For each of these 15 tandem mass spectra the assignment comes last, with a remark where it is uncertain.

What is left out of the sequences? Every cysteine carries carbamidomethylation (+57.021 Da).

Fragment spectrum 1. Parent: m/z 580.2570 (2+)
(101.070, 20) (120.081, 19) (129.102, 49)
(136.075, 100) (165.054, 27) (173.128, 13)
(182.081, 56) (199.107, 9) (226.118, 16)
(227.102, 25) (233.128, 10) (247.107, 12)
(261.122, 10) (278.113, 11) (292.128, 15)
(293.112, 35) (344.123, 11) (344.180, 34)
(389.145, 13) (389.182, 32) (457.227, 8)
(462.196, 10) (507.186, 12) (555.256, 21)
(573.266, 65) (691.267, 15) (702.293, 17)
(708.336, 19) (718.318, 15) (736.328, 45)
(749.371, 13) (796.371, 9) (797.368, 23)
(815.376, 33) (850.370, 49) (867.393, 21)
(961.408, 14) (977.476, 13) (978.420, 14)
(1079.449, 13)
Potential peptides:
1. YPQPSYNQY [fair]
2. PYQPSYNQY [speculative]
The order of two neighbouring residues is in doubt.
Labelled peaks, taking the likeliest candidate: 182.081 [y1 +Y], 261.122 [b2 +YP], 389.182 [b3 +Q], 573.266 [b5 +PS], 736.328 [b6 +Y], 850.370 [b7 +N], 978.420 [b8 +Q], 292.128 [y2-H2O], 293.112 [y2-NH3], 555.256 [b5-H2O], 718.318 [b6-H2O], 961.408 [b8-NH3], 233.128 [a2], 708.336 [a6], 226.118 [int(PQ)], 278.113 [int(YN)], 462.196 [int(PSYN)], 101.070 [imm Q], 136.075 [imm Y]

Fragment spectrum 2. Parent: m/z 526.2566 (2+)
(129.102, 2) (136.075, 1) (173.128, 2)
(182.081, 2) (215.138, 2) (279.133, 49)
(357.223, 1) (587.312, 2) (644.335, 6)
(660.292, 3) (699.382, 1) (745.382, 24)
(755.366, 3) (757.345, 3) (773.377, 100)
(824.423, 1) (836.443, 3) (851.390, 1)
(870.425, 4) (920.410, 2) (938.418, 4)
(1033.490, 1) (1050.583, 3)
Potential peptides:
1. ISRETGEPY [firm]
Modified residues: none | Bond coverage: 7 of 8 | Stretches of unproven order: E4-T5
Labelled peaks: 182.081 [y1 +Y], 279.133 [y2 +P], 851.390 [y7], 938.418 [y8 +S], 357.223 [b3 +ISR], 587.312 [b5 +ET], 644.335 [b6 +G], 773.377 [b7 +E], 870.425 [b8 +P], 920.410 [y8-H2O], 755.366 [b7-H2O], 173.128 [a2], 745.382 [a7], 136.075 [imm Y]

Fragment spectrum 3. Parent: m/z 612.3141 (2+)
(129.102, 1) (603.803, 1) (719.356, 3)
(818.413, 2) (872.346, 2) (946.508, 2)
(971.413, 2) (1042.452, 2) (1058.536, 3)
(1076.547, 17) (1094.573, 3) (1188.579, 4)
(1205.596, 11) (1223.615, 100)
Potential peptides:
1. EMKEERVRF [good]
Modified residues: none | Bond coverage: 2 of 8 | Stretches of unproven order: M2-R8
Labelled peaks: 1094.573 [y8], 1058.536 [b8], 818.413 [y6-NH3], 946.508 [y7-NH3], 1076.547 [y8-H2O], 603.803 [precursor-NH3²⁺], 1223.615 [precursor]

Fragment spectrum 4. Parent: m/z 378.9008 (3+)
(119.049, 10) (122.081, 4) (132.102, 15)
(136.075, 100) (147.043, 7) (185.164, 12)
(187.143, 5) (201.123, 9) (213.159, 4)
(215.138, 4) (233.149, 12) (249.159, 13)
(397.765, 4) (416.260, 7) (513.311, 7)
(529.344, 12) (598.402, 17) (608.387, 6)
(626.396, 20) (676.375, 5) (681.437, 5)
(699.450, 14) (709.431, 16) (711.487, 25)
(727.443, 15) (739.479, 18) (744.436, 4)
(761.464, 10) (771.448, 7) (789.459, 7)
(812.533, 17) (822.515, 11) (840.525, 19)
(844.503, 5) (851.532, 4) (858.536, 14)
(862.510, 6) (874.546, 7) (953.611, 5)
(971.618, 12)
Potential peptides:
1. YLDRKLLTL [firm]
Modified residues: none | Bond coverage: 6 of 8 | Stretches of unproven order: D3-K5
Labelled peaks: 132.102 [y1 +L], 233.149 [y2 +T], 858.536 [y7], 971.618 [y8 +L], 676.375 [b5], 789.459 [b6 +L], 215.138 [y2-H2O], 840.525 [y7-H2O], 953.611 [y8-H2O], 771.448 [b6-H2O], 249.159 [a2], 761.464 [a6], 513.311 [int(LDRK)], 136.075 [imm Y]

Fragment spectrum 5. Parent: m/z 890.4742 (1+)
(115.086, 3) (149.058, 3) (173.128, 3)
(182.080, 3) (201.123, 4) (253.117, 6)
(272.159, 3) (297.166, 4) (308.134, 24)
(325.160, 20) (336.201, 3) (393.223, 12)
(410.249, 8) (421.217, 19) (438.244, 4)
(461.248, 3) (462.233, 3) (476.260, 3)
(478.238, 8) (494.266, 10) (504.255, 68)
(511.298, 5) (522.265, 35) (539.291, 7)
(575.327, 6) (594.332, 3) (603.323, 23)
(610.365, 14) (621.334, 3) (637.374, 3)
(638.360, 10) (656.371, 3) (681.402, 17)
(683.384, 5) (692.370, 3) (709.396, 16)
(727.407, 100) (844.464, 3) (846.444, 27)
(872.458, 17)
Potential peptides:
1. (-17.03)-QGRLTVAY [firm]
Modified residues: cyclisation to pyroglutamate on the N-terminus | Bond coverage: 5 of 7 | Stretches of unproven order: Q1-R3
Labelled peaks: 182.080 [y1 +Y], 253.117 [y2 +A], 325.160 [b3 +(-17.03)-QGR], 438.244 [b4 +L], 539.291 [b5 +T], 638.360 [b6 +V], 709.396 [b7 +A], 421.217 [b4-NH3], 522.265 [b5-NH3], 621.334 [b6-NH3], 692.370 [b7-NH3], 297.166 [a3], 410.249 [a4], 511.298 [a5], 610.365 [a6], 681.402 [a7], 872.458 [precursor-H2O], 272.159 [int(TVA)]

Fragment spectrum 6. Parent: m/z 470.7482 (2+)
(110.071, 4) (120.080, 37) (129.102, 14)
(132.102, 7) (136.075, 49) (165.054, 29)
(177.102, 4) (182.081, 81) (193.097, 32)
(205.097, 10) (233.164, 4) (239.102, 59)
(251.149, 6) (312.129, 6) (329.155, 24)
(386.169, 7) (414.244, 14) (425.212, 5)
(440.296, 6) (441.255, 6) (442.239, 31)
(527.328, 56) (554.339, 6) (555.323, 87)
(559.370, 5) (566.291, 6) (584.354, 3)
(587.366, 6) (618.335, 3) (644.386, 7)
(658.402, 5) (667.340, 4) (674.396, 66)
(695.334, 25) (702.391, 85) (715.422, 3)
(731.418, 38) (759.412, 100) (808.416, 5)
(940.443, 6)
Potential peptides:
1. DGRIIFGY [firm]
Modified residues: none | Bond coverage: 5 of 7 | Stretches of unproven order: D1-R3
Labelled peaks: 182.081 [y1 +Y], 239.102 [y2 +G], 386.169 [y3 +F], 329.155 [b3 +DGR], 442.239 [b4 +I], 555.323 [b5 +I], 702.391 [b6 +F], 759.412 [b7 +G], 312.129 [b3-NH3], 425.212 [b4-NH3], 414.244 [a4], 527.328 [a5], 674.396 [a6], 731.418 [a7], 177.102 [int(FG-CO)], 205.097 [int(FG)], 440.296 [int(GRII)], 120.080 [imm F], 136.075 [imm Y]

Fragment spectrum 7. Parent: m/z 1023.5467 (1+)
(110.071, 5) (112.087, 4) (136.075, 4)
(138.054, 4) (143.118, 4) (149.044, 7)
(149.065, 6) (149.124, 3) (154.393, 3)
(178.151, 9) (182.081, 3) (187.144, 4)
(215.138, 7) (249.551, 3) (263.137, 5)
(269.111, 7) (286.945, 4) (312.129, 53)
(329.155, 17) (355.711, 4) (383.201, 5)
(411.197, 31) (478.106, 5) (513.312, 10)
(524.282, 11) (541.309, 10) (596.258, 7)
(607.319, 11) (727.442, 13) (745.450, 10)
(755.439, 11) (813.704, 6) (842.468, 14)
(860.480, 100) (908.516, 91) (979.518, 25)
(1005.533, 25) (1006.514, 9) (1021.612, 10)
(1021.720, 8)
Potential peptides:
1. DGRVITLSY [firm]
Modified residues: none | Bond coverage: 5 of 8 | Stretches of unproven order: G2-R3, V4-I5, T6-L7
Labelled peaks: 182.081 [y1 +Y], 269.111 [y2 +S], 908.516 [y8], 329.155 [b3 +DGR], 541.309 [b5 +VI], 755.439 [b7 +TL], 842.468 [b8 +S], 411.197 [b4-NH3], 524.282 [b5-NH3], 513.312 [a5], 727.442 [a7], 1005.533 [precursor-H2O], 1006.514 [precursor-NH3], 187.144 [int(IT-CO)], 215.138 [int(IT)], 112.087 [imm R-NH3], 136.075 [imm Y]

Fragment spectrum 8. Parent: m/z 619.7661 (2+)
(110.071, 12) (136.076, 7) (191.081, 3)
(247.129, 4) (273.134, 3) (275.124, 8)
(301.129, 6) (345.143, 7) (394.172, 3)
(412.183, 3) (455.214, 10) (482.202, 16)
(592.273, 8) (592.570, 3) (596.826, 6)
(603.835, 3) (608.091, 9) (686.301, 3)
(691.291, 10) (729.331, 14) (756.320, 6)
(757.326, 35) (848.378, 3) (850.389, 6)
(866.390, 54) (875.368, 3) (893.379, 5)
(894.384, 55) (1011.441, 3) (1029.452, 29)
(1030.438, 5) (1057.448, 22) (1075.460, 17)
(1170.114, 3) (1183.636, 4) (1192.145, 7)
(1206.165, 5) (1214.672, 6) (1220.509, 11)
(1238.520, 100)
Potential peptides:
1. (-17.03)-QPHHHHHYY [firm]
Modified residues: cyclisation to pyroglutamate on the N-terminus | Bond coverage: 6 of 8 | Stretches of unproven order: Q1-P2
Labelled peaks: 345.143 [y2 +YY], 482.202 [y3 +H], 756.320 [y5 +HH], 893.379 [y6 +H], 1030.438 [y7 +H], 757.326 [b6], 894.384 [b7 +H], 1057.448 [b8 +Y], 191.081 [b2-H2O], 729.331 [a6], 866.390 [a7], 1029.452 [a8], 1238.520 [precursor], 412.183 [int(HHH)], 110.071 [imm H], 136.076 [imm Y]

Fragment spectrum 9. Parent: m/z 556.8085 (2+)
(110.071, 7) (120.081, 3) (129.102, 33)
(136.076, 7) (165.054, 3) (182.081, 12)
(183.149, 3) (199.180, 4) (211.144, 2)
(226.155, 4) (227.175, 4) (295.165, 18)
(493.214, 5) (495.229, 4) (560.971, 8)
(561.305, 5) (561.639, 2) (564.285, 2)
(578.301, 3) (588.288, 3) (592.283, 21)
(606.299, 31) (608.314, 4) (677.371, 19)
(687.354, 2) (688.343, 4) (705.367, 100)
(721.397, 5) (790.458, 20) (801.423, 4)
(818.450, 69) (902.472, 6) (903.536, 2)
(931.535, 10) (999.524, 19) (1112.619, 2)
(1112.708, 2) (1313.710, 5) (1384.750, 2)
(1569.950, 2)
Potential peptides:
1. LPNGSHVILY [firm]
Modified residues: none | Bond coverage: 6 of 9 | Stretches of unproven order: N3-H6
Labelled peaks: 182.081 [y1 +Y], 295.165 [y2 +L], 902.472 [y8], 999.524 [y9 +P], 211.144 [b2 +LP], 606.299 [b6], 705.367 [b7 +V], 818.450 [b8 +I], 931.535 [b9 +L], 588.288 [b6-H2O], 687.354 [b7-H2O], 688.343 [b7-NH3], 801.423 [b8-NH3], 183.149 [a2], 578.301 [a6], 677.371 [a7], 790.458 [a8], 903.536 [a9], 199.180 [int(IL-CO)], 227.175 [int(IL)], 493.214 [int(PNGSH)], 592.283 [int(PNGSHV)], 110.071 [imm H], 136.076 [imm Y]

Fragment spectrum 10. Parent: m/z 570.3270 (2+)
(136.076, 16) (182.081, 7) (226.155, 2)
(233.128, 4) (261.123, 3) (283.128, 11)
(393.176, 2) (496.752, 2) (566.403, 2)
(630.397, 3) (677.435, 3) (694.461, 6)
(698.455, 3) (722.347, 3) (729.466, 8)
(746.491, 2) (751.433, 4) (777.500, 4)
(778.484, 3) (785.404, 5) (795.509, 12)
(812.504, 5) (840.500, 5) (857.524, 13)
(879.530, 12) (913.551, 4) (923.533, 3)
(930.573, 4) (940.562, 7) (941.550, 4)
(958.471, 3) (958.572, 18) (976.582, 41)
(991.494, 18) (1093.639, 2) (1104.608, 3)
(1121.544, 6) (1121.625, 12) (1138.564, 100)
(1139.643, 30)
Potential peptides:
1. YPKKLVQTY [firm]
Modified residues: none | Bond coverage: 7 of 8 | Stretches of unproven order: K4-L5
Labelled peaks: 182.081 [y1 +Y], 283.128 [y2 +T], 751.433 [y6], 879.530 [y7 +K], 976.582 [y8 +P], 261.123 [b2 +YP], 630.397 [b5 +KKL], 729.466 [b6 +V], 857.524 [b7 +Q], 958.572 [b8 +T], 393.176 [y3-H2O], 840.500 [b7-NH3], 940.562 [b8-H2O], 941.550 [b8-NH3], 233.128 [a2], 930.573 [a8], 1139.643 [precursor], 226.155 [int(PK)], 566.403 [int(PKKLV)], 694.461 [int(PKKLVQ)], 136.076 [imm Y]

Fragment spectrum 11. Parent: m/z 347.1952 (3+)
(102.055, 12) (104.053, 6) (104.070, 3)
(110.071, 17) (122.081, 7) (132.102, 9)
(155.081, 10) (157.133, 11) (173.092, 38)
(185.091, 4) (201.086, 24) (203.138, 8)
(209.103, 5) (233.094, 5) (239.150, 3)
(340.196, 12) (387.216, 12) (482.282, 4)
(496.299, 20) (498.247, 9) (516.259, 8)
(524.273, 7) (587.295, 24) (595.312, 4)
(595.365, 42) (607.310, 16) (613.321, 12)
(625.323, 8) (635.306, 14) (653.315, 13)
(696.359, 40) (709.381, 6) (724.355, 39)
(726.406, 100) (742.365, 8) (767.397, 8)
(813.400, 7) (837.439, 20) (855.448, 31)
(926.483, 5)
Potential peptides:
1. IAEMVRHAL [firm]
Modified residues: none | Bond coverage: 8 of 8 | Stretches of unproven order: none
Labelled peaks: 132.102 [y1 +L], 203.138 [y2 +A], 340.196 [y3 +H], 496.299 [y4 +R], 595.365 [y5 +V], 726.406 [y6 +M], 855.448 [y7 +E], 926.483 [y8 +A], 837.439 [b7], 709.381 [y6-NH3], 157.133 [a2], 173.092 [int(AE-CO)], 201.086 [int(AE)], 209.103 [int(HA)], 387.216 [int(MVR)], 516.259 [int(EMVR)], 524.273 [int(MVRH)], 102.055 [imm E], 104.053 [imm M], 110.071 [imm H]

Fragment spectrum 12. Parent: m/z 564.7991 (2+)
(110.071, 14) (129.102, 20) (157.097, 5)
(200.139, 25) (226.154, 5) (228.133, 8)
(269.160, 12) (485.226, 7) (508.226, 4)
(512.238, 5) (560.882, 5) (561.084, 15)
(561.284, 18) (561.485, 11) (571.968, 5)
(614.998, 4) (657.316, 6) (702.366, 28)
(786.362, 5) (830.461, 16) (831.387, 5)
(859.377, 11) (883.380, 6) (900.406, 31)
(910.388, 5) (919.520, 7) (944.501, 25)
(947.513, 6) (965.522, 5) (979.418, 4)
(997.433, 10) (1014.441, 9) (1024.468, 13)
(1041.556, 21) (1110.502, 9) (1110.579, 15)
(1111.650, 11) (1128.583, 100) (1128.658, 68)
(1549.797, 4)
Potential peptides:
1. SPNKHNRLY [firm]
Modified residues: none | Bond coverage: 5 of 8 | Stretches of unproven order: H5-L8
Labelled peaks: 702.366 [y5], 830.461 [y6 +K], 944.501 [y7 +N], 1041.556 [y8 +P], 947.513 [b8], 157.097 [a2], 919.520 [a8], 1128.583 [precursor], 110.071 [imm H]

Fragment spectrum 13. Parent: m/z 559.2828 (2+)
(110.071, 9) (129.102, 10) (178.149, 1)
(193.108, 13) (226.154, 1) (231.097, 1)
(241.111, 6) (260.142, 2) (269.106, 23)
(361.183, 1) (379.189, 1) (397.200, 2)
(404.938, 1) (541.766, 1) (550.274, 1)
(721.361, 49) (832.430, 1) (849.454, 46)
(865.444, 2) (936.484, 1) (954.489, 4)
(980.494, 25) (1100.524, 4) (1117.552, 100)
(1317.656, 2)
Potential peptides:
1. HMKPQSRAY [firm]
Modified residues: none | Bond coverage: 5 of 8 | Stretches of unproven order: P4-R7
Labelled peaks: 721.361 [y6], 361.183 [y6²⁺], 849.454 [y7 +K], 980.494 [y8 +M], 269.106 [b2 +HM], 397.200 [b3 +K], 865.444 [b7], 936.484 [b8 +A], 832.430 [y7-NH3], 379.189 [b3-H2O], 241.111 [a2], 550.274 [precursor-H2O²⁺], 1117.552 [precursor], 226.154 [int(KP)], 260.142 [int(MK)], 110.071 [imm H]

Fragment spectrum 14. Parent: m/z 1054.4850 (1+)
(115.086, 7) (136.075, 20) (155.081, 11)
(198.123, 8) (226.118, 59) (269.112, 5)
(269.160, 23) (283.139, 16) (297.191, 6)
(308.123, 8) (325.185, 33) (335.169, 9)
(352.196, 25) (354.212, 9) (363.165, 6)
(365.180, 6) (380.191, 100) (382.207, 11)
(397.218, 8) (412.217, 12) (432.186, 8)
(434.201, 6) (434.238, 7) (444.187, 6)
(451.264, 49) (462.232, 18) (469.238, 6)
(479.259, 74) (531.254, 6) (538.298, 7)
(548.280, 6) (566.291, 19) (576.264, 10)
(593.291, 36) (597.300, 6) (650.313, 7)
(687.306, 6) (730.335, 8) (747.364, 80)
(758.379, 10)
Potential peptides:
1. SGYPGPQVSY [firm]
Modified residues: none | Bond coverage: 5 of 9 | Stretches of unproven order: S1-Y3, P6-Q7, S9-Y10
Labelled peaks: 269.112 [y2 +SY], 593.291 [y5 +PQV], 650.313 [y6 +G], 747.364 [y7 +P], 308.123 [b3 +SGY], 687.306 [b7], 576.264 [y5-NH3], 730.335 [y7-NH3], 444.187 [b5-H2O], 283.139 [int(GPQ)], 325.185 [int(PQV)], 380.191 [int(PGPQ)], 382.207 [int(GPQV)], 412.217 [int(PQVS)], 479.259 [int(PGPQV)], 566.291 [int(PGPQVS)], 136.075 [imm Y]

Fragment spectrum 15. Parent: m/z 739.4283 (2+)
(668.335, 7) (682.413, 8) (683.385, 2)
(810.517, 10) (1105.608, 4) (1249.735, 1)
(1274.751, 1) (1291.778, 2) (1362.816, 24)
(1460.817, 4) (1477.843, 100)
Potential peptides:
1. DAPLRDPALRQLL [good]
Modified residues: none | Bond coverage: 4 of 12 | Stretches of unproven order: P3-D6, P7-R10, Q11-L13
Labelled peaks: 810.517 [y7], 1291.778 [y11], 1362.816 [y12 +A], 668.335 [b6], 1105.608 [b10], 1274.751 [y11-NH3], 1477.843 [precursor]

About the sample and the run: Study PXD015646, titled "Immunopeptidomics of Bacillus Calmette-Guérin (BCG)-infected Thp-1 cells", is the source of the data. Digestion enzyme: none used. Acquired on Orbitrap Fusion Lumos.